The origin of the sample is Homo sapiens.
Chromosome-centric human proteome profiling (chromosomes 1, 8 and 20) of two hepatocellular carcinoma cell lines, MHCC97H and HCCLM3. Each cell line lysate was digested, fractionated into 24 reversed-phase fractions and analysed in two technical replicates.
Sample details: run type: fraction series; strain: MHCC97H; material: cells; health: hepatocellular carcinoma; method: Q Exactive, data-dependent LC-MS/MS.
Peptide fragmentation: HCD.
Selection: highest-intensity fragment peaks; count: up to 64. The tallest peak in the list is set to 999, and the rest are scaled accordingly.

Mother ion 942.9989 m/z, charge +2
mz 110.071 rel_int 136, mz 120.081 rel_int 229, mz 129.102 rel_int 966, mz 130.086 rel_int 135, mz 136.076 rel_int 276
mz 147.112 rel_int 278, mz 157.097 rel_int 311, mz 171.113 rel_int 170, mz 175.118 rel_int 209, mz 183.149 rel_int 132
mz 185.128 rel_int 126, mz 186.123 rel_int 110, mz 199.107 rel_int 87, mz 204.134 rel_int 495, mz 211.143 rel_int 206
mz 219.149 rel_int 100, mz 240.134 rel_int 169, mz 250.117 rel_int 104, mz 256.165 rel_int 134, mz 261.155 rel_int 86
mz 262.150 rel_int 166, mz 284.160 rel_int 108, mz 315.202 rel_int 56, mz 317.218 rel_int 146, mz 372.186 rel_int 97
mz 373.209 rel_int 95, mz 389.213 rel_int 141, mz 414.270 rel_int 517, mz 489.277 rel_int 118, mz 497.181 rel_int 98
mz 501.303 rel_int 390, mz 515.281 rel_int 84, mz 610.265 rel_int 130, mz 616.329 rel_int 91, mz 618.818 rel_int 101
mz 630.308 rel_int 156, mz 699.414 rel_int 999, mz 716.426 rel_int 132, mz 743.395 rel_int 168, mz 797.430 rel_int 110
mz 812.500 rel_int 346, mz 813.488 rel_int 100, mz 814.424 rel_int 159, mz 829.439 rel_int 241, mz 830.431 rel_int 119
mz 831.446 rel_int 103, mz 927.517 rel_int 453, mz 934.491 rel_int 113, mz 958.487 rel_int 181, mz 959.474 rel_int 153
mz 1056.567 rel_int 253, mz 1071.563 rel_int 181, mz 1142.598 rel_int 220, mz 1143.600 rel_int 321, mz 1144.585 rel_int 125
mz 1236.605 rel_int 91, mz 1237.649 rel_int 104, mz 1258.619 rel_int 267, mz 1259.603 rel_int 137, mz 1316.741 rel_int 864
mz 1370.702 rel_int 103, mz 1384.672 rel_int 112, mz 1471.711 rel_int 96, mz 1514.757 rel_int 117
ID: KEGSLDLALEGGVDSPIGK (confidence 99%)
Modifications: none; Formula: C81H137N21O30; Taxon: Homo sapiens; Order taken from the database: K1-L5, G11-V13
Identified fragments: 147.112 y1, 204.134 y2, 317.218 y3, 414.270 y4, 501.303 y5, 616.329 y6, 829.439 y9, 958.487 y10, 1071.563 y11, 1142.598 y12, 1370.702 y14, 515.281 b5, 630.308 b6, 743.395 b7, 814.424 b8, 927.517 b9, 1056.567 b10, 1384.672 b14, 1471.711 b15, 129.102 y1-H2O, 130.086 y1-NH3, 186.123 y2-H2O, 240.134 b2-H2O, 934.491 prec-NH3++